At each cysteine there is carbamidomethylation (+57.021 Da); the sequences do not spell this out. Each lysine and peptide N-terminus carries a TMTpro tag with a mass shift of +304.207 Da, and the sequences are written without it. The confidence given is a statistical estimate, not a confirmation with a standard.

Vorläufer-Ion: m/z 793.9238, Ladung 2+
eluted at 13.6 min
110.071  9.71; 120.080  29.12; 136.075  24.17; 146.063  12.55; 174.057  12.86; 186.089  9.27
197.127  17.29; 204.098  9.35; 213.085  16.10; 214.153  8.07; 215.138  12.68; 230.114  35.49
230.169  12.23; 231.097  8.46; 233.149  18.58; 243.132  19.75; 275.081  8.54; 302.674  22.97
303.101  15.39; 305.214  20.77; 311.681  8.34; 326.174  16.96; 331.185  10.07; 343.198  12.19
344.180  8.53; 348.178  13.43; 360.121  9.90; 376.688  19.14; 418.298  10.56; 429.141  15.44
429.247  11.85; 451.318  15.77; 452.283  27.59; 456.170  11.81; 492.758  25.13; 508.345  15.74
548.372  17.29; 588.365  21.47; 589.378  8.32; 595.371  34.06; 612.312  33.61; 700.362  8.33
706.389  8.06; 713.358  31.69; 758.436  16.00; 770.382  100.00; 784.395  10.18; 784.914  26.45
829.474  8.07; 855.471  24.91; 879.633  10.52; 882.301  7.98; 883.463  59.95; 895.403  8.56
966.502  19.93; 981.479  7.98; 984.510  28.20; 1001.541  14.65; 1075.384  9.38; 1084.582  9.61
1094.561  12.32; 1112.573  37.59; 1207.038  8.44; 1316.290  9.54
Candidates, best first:
* FCTGLTQIETL, probability 99%
Modified residues: only the fixed ones
Elemental formula: C64[13C]7H116N14[15N]2O22S
Calculated mass: 1585.8346 Da
Matched intensity: 45%
Backbone bonds with an ion: 8 of 10
Protein match: Creatine kinase B-type (CKB, P12277)
Identified fragments:
| m/z | ion |
|---|---|
| 770.382 | b4 |
| 883.463 | b5 |
| 1112.573 | b7 |
| 612.312 | b2 |
| 713.358 | b3 |
| 120.080 | imm. F |
| 984.510 | b6 |
| 452.283 | b1 |
| 784.914 | prec-H2O++ |
| 855.471 | a5 |
| 305.214 | intact tag |
| 966.502 | b6-H2O |
| 233.149 | y2 |
| 215.138 | y2-H2O |
| 1094.561 | b7-H2O |
| 343.198 | int LTQ |
| 1084.582 | a7 |
| 344.180 | y3-H2O |

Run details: Species sampled: Homo sapiens. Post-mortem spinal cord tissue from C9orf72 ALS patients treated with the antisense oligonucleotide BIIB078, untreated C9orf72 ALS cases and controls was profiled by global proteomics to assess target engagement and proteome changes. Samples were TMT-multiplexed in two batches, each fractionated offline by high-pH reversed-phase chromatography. Conditions of this sample: run type: fraction series; material: spinal cord tissue; extract: high-pH reversed-phase peptide fraction; fraction: 86. The protease here was trypsin. MS2 spectra: HCD, acquired on Orbitrap Astral.